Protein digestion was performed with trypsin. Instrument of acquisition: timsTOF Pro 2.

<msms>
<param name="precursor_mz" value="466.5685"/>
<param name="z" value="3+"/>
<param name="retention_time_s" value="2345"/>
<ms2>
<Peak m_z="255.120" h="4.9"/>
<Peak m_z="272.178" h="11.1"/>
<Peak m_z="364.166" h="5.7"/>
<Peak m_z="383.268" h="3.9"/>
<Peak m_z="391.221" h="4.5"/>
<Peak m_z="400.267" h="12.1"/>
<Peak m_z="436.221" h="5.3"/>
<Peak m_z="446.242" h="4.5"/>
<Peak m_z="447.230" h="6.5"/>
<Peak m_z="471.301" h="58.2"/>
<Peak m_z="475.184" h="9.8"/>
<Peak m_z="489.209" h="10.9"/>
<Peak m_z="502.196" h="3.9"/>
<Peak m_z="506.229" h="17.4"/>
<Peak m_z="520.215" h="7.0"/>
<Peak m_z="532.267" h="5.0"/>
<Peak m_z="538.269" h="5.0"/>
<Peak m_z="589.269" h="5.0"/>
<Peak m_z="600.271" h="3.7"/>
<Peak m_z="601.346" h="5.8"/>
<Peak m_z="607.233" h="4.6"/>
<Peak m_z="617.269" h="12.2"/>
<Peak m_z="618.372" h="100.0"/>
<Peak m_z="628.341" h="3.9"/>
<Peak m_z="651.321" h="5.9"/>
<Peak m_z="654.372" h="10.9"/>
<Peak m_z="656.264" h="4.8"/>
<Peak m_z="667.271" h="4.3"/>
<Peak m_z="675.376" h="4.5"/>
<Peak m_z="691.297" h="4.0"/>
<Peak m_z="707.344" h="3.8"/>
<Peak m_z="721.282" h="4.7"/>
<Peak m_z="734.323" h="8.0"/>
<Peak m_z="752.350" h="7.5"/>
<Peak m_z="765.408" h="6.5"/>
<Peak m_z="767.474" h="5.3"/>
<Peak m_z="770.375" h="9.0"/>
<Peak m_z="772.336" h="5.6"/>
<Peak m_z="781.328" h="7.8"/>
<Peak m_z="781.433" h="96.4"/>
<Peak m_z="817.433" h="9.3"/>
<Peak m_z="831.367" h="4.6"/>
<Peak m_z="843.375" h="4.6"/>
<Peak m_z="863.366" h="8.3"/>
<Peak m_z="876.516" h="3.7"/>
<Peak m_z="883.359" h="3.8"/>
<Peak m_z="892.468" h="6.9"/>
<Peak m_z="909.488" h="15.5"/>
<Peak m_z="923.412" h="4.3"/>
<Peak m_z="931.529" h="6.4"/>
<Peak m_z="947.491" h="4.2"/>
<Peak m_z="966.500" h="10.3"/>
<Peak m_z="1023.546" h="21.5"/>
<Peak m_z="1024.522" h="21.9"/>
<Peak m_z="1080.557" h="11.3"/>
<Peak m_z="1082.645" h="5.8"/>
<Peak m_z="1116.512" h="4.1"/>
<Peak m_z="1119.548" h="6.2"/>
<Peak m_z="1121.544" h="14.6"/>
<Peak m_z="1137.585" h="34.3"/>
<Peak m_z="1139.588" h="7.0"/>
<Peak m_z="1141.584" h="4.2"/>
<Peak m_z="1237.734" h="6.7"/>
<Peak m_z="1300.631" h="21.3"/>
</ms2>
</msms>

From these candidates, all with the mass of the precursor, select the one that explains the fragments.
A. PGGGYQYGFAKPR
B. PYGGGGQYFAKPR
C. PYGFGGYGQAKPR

B

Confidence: 99%
Peak assignments:
391.221 → y6++
400.267 → y3
471.301 → y4
489.209 → b6
532.267 → y10-NH3++
589.269 → a7
601.346 → y5-NH3
617.269 → b7
618.372 → y5
781.433 → y6
892.468 → y7-NH3
909.488 → y7
966.500 → y8
1023.546 → y9
1080.557 → y10
1137.585 → y11
1300.631 → y12